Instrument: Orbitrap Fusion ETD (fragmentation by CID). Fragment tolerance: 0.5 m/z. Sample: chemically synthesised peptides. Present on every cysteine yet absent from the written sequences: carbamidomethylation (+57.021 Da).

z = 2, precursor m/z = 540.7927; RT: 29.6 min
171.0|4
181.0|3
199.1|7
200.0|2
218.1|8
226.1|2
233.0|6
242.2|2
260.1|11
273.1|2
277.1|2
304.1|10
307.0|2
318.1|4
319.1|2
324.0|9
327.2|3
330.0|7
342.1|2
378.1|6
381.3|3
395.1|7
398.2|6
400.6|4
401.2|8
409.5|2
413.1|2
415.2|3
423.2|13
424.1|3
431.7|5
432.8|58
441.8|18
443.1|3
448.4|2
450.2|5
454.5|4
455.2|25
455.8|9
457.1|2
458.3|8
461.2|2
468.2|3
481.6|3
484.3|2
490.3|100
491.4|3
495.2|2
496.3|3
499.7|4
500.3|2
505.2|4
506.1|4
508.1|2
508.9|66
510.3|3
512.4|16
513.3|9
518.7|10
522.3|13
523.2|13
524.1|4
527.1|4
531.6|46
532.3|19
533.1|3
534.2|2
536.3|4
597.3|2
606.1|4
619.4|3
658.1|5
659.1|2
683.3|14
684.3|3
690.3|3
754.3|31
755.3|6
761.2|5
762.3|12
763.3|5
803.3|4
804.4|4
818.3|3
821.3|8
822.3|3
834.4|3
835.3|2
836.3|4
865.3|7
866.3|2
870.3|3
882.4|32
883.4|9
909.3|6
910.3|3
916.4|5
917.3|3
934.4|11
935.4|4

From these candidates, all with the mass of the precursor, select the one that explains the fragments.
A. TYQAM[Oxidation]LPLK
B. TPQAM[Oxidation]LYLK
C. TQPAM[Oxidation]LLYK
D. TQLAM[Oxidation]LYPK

It's B: TPQAM[Oxidation]LYLK.

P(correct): 99%
Fragment annotation: 171.0 -> a2, 181.0 -> b2-18, 199.1 -> b2, 260.1 -> y2, 327.2 -> b3, 398.2 -> b4, 423.2 -> y3, 424.1 -> y3 13C, 441.8 -> y7(2+), 490.3 -> y8(2+), 531.6 -> p-18(2+), 536.3 -> y4, 658.1 -> b6, 659.1 -> b6 13C, 683.3 -> y5, 684.3 -> y5 13C, 754.3 -> y6, 755.3 -> y6 13C, 803.3 -> b7-18, 821.3 -> b7, 822.3 -> b7 13C, 865.3 -> y7-17, 866.3 -> y7-17 13C, 882.4 -> y7, 883.4 -> y7 13C, 916.4 -> b8-18, 934.4 -> b8, 935.4 -> b8 13C